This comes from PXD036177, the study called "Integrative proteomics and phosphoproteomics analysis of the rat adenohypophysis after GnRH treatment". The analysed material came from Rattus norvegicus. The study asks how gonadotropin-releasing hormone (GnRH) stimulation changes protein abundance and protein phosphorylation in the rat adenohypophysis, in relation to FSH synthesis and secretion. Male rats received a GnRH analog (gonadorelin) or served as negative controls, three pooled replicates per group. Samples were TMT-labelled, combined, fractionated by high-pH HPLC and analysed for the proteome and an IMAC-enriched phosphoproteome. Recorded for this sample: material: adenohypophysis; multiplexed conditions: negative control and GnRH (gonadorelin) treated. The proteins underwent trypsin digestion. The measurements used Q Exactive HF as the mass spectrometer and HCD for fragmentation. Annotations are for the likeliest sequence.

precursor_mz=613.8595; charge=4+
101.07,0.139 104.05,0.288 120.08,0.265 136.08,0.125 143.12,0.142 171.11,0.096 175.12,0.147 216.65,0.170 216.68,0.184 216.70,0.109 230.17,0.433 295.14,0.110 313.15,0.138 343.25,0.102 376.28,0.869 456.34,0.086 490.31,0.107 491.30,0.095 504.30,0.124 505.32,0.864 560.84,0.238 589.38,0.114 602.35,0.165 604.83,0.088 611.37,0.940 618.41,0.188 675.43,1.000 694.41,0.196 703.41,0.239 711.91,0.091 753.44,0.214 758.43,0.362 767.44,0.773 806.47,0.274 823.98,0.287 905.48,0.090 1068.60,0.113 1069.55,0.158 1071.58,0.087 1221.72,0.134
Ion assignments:
  376.28 y1 +K[TMT6plex]
  505.32 y2 +E
  618.41 y3 +L
  675.43 y4 +G
  806.47 y5 +M
  504.30 b4++
  560.84 b5++ +L
  1221.72 b6 +T
  611.37 b6++
  703.41 b8++ +PS
  767.44 b9++ +Q
  823.98 b10++ +L
  694.41 b8-H2O++
  758.43 b9-H2O++
  143.12 internal GL-CO
  171.11 internal GL
  295.14 internal PSQ-H2O
  313.15 internal PSQ
  101.07 immonium Q
  104.05 immonium M
  136.08 immonium Y
  230.17 whole tag
Assignment: [TMT6plex]-YK[TMT6plex]EQLTPSQLMGLEK[TMT6plex]
P(correct): 99%
Lower-ranked matches: nothing close
Modifications: a TMT 6/10/11-plex tag on the N-terminus, a TMT 6/10/11-plex tag on K2 and a TMT 6/10/11-plex tag on K15
Formula: C102[13C]12H189N22[15N]3O31S
Explained intensity: 77%
Bond coverage: 10 of 14
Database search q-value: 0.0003
From protein: Transcription factor A, mitochondrial (Tfam, Q91ZW1)
Residues: 116-130
Species: Rattus norvegicus